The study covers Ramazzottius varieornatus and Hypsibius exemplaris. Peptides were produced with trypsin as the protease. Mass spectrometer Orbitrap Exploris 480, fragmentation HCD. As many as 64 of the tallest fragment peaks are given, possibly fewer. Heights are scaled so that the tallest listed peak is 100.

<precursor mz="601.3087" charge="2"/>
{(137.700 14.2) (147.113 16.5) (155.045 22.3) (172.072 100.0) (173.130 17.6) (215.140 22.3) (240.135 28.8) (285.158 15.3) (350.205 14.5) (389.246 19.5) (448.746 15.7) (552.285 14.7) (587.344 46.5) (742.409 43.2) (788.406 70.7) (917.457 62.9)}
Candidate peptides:
* GNLESNPTLEK	almost certain, 99%
Mods: none | Molecular formula: C50H84N14O20 | Error: +3.5 ppm | Share of listed intensity explained: 72% | Source protein: Large ribosomal subunit protein uL10 (BV898_00830, A0A1W0XCG1) | Position in protein: 97-107 | Organism: Hypsibius exemplaris | Residues the ladder does not order: G1-N2, S5-N6, P7-T8, L9-E10
Fragment ions: 147.113 = y1; 389.246 = y3; 587.344 = y5; 788.406 = y7; 917.457 = y8; 172.072 = b2; 285.158 = b3; 155.045 = b2-NH3; 215.140 = internal TL